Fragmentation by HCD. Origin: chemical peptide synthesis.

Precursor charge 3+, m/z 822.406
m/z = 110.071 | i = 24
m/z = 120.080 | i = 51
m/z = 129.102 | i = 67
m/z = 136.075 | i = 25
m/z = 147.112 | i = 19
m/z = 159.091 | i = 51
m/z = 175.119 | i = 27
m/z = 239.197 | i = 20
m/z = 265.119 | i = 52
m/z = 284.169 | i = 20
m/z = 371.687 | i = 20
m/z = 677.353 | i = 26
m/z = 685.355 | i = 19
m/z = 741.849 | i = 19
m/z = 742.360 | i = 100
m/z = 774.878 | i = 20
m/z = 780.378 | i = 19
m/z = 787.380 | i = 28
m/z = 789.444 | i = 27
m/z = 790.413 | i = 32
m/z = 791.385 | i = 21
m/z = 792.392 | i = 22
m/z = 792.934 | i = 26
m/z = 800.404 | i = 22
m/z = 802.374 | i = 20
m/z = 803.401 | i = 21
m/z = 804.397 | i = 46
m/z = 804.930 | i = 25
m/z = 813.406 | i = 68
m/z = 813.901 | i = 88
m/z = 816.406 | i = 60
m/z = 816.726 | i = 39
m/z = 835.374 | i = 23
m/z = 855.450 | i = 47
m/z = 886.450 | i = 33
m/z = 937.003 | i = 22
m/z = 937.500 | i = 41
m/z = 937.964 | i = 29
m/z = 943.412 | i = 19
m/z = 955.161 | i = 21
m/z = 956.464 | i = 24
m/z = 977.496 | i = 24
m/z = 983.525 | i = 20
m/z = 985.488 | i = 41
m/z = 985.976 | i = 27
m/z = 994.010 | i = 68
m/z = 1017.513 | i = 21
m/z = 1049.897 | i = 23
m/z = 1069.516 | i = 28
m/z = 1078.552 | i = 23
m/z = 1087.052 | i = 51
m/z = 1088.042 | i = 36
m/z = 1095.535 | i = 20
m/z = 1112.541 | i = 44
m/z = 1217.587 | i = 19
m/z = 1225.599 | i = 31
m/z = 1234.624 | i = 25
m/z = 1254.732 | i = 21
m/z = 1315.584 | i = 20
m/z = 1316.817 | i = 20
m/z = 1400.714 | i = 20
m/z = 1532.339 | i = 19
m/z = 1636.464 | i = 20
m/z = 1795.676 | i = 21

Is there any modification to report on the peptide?
No modifications to list.

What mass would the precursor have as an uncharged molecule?
2464.196 Da, calculated as (m/z − 1.00728) × 3.

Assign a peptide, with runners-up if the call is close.
1. EYWNTYRVLQEQLGWNTHK (confident)

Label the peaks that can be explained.
110.071 → imm. H
129.102 → y1-H2O
136.075 → imm. Y
147.112 → y1
159.091 → imm. W
265.119 → a2
284.169 → y2
371.687 → y6(2+)
677.353 → y11(2+)
741.849 → b11(2+)
742.360 → y6
804.930 → y13(2+)
816.406 → precursor-H2O(3+)
816.726 → precursor-NH3(3+)
855.450 → y7
886.450 → y14(2+)
937.003 → y15(2+)
937.500 → y15(2+)+i
983.525 → y8
985.488 → y16-NH3(2+)
994.010 → y16(2+)
1078.552 → y17-NH3(2+)
1087.052 → y17(2+)
1095.535 → y9-NH3
1112.541 → y9
1225.599 → b9

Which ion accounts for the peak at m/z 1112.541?
The ion observed at m/z 1112.541 is y9. It represents the last 9 residues (EQLGWNTHK), charge 1+.

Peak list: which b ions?
b9 and b11.

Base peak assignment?
The identity of the m/z 742.360 peak is y6: the last 6 residues (GWNTHK), charge 1+.

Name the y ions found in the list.
y1, y2, y6, y7, y8, y9, y11, y13, y14, y15, y16 and y17.